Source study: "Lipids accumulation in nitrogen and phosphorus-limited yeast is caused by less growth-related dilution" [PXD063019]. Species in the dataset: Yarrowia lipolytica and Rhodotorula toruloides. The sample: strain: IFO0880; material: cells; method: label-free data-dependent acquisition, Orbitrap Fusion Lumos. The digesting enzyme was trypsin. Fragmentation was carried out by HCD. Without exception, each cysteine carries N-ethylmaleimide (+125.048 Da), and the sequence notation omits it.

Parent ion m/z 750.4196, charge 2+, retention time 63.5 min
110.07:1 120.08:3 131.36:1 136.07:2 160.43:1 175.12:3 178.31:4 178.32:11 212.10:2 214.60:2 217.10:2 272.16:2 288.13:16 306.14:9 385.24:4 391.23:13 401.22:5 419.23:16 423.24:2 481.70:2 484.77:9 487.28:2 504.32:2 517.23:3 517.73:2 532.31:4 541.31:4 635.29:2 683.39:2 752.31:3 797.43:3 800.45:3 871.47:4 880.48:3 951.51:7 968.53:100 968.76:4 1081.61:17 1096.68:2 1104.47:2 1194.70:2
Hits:
#1 FSAIIPAQINQAAR | 0.90
Modified residues: none
Explained intensity: 80%
Cleavages seen: 6 of 13
Assigned peaks: {"968.53": "y9+", "1081.61": "y10+", "288.13": "b3-H2O+", "419.23": "b4+", "391.23": "a4+", "484.77": "y9++", "306.14": "b3+", "951.51": "y9-NH3+", "401.22": "b4-H2O+", "532.31": "b5+", "541.31": "y10++", "871.47": "y8+", "385.24": "int SAII", "120.08": "imm. F", "175.12": "y1+", "800.45": "y7+", "504.32": "a5+", "217.10": "b2-H2O+", "272.16": "int SAI", "1194.70": "y11+"}